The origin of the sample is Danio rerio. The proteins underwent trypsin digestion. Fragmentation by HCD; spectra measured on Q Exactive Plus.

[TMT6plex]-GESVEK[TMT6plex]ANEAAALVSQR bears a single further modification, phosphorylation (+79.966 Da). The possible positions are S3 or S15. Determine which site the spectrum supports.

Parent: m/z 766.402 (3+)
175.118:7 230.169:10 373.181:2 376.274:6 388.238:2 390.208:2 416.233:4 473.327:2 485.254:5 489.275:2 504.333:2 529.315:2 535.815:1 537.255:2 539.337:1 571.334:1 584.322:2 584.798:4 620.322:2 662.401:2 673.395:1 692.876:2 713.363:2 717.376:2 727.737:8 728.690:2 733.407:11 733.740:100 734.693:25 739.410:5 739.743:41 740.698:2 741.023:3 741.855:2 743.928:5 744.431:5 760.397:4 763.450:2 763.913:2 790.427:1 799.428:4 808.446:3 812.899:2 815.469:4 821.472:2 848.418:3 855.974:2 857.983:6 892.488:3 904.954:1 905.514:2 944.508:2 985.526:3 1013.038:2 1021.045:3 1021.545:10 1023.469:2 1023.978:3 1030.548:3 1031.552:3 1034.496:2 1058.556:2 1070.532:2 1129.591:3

The site of modification is S3; the peptide is [TMT6plex]-GES[Phospho]VEK[TMT6plex]ANEAAALVSQR. S3, not S15, is consistent with y12²⁺ at 743.928, y7 at 744.431 and y14²⁺ at 857.983.

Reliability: firm
Peaks accounted for:
y1: 175.12
y3: 390.21
y4: 489.28
y6: 673.40
y7: 744.43
y8: 815.47
y9: 944.51
y10: 1058.56
y11: 1129.59
y12²⁺: 743.93
y13²⁺: 808.45
y14²⁺: 857.98
b2: 416.23
b6²⁺: 584.80
b7²⁺: 620.32
b11²⁺: 812.90
b12²⁺: 848.42
b13²⁺: 904.95
y3-NH3: 373.18
y15-H3PO4²⁺: 892.49
b3-H3PO4: 485.25
b4-H3PO4: 584.32
b5-H3PO4: 713.36
b6-H3PO4²⁺: 535.82
b7-H3PO4²⁺: 571.33
b9-H3PO4²⁺: 692.88
b11-H3PO4²⁺: 763.91
b12-H3PO4²⁺: 799.43
b13-H3PO4²⁺: 855.97
a2: 388.24
p-H3PO4³⁺: 733.74
p-H2O³⁺: 760.40
intact tag: 230.17